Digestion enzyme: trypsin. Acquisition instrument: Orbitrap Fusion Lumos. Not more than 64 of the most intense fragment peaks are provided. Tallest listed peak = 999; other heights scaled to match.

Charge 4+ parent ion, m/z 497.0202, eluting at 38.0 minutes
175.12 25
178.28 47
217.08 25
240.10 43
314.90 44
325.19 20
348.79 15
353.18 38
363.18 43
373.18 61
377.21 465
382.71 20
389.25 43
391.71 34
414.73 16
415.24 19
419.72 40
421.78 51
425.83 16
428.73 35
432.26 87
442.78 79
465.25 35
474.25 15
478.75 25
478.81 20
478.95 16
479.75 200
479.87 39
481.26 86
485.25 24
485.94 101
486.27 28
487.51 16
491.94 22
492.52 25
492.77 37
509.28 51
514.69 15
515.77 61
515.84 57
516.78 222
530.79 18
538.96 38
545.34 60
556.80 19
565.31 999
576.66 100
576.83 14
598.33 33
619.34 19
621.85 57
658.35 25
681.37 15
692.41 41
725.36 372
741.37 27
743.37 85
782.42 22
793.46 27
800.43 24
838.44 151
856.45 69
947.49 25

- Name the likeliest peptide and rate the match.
  EQLRTDLPAFRPGDTLR, 99%

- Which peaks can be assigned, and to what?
  175.12 is y1, 217.08 is internal-TD, 240.10 is b2-H2O, 353.18 is b3-H2O, 363.18 is b6-H2O++, 373.18 is internal-RTD, 377.21 is y10+++, 389.25 is y3, 419.72 is b7-H2O++, 428.73 is b7++, 481.26 is y8++, 486.27 is y4-H2O, 492.52 is parent-H2O++++, 492.77 is parent-NH3++++, 509.28 is b4-H2O, 516.78 is y9++, 538.96 is y14+++, 556.80 is y10-NH3++, 565.31 is y10++, 576.66 is y15+++, 619.34 is y16+++, 621.85 is y11++, 658.35 is y6, 725.36 is b6-H2O, 743.37 is b6, 838.44 is b7-H2O, 856.45 is b7

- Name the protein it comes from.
  Large ribosomal subunit protein bL19 (rplS, O31742), residues 11 to 27.

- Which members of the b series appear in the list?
  b6 and b7.

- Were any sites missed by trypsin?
  Missed cleavage count: 1; located after R4.